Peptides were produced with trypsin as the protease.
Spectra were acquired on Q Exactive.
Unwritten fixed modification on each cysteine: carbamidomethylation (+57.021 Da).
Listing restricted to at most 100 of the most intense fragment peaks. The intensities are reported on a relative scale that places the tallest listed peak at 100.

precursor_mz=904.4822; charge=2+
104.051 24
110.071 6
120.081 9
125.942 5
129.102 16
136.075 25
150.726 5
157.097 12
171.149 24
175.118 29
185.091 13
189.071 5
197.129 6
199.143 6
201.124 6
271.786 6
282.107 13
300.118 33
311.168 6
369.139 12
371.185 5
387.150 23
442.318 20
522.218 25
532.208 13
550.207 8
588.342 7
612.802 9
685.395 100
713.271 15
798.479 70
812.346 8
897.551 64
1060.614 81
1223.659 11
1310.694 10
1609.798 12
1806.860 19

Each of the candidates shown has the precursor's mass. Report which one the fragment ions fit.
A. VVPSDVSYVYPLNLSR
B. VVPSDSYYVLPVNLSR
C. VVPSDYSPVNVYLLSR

Best fit: B

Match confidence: confident, 99%
Assignments: 685.395 y6 | 1060.614 y9 | 798.479 y7 | 897.551 y8 | 300.118 PSD internal | 175.118 y1 | 136.075 Y immonium | 171.149 a2 | 387.150 PSDS internal | 713.271 PSDSYY internal | 282.107 PSD-H2O internal | 185.091 PS internal | 157.097 PS-CO internal | 1609.798 y14 | 1223.659 y10 | 1310.694 y11 | 550.207 PSDSY internal | 588.342 y5 | 201.124 LS internal | 311.168 PVN internal | 197.129 VP internal | 199.143 b2